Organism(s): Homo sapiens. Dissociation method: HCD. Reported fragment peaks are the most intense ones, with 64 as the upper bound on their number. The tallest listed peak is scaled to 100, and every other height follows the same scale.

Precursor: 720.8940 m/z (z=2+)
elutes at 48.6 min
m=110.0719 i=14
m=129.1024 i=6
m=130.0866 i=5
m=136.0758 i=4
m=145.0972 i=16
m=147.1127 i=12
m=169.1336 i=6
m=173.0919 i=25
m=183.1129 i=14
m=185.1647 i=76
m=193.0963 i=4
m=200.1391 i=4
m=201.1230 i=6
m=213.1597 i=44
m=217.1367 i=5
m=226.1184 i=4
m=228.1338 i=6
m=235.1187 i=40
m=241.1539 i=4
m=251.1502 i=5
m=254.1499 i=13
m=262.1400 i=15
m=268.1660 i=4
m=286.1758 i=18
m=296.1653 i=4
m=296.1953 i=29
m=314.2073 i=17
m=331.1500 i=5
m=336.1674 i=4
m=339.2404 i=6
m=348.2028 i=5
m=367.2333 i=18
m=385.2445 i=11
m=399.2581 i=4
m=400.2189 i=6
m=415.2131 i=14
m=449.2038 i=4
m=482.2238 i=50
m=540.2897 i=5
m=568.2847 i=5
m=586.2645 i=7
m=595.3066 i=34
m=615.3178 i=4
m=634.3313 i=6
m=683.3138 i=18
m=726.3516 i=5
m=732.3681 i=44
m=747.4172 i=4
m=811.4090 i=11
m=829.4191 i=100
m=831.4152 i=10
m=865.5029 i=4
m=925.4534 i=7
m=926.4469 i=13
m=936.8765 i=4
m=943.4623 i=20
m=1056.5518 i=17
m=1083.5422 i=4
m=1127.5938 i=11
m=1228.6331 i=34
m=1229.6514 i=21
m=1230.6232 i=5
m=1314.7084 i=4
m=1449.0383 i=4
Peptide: LVTALNPHIGYDK
Confidence: very high, 99%
Modifications: none
Theoretical neutral mass: 1439.7773 Da
Bond coverage: 10 of 12
From protein: Fumarate hydratase, mitochondrial (FH, P07954)
Taxon: Homo sapiens
Precursor neutral mass: 1439.773 Da
Residues whose order the peaks leave open: L1-V2, G10-Y11
Matched peaks: immonium H at 110.0719, y1-H2O at 129.1024, y1-NH3 at 130.0866, immonium Y at 136.0758, TA-CO internal at 145.0972, y1 at 147.1127, TA internal at 173.0919, VT-H2O internal at 183.1129, a2 at 185.1647, LN-CO internal at 200.1391, VT internal at 201.1230, b2 at 213.1597, LN internal at 228.1338, PH internal at 235.1187, HI internal at 251.1502, y2 at 262.1400, TAL-H2O internal at 268.1660, TAL internal at 286.1758, b3-H2O at 296.1953, b3 at 314.2073, PHI internal at 348.2028, b4-H2O at 367.2333, b4 at 385.2445, TALN internal at 400.2189, y7++ at 415.2131, IGYD internal at 449.2038, y4 at 482.2238, PHIGY internal at 568.2847, y5 at 595.3066, PHIGYD internal at 683.3138, y6 at 732.3681, y7-H2O at 811.4090, y7 at 829.4191, y8-H2O at 925.4534, y8 at 943.4623, y9 at 1056.5518, y10 at 1127.5938, y11 at 1228.6331